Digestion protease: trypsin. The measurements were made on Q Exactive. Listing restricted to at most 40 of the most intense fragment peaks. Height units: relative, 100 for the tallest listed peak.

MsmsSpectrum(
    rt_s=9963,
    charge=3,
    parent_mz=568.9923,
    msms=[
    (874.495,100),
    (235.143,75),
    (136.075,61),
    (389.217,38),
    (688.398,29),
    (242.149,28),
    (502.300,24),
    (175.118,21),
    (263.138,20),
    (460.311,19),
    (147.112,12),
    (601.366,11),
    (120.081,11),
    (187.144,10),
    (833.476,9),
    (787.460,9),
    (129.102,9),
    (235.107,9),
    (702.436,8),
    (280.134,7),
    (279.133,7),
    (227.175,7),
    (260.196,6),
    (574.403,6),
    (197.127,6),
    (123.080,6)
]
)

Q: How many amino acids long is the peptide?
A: 14 residues.

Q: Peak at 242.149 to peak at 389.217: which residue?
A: Subtraction gives 147.068, which matches the residue mass of phenylalanine (F) (147.068).

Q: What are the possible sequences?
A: IQFILEQMELSILK, 0.99

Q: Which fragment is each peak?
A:
120.081 → Imm-F
129.102 → y1-H2O
147.112 → y1
187.144 → y3 2+
242.149 → b2
260.196 → y2
389.217 → b3
460.311 → y4
502.300 → b4
702.436 → y6
833.476 → y7

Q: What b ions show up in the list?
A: b2, b3 and b4.

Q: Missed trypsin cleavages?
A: None.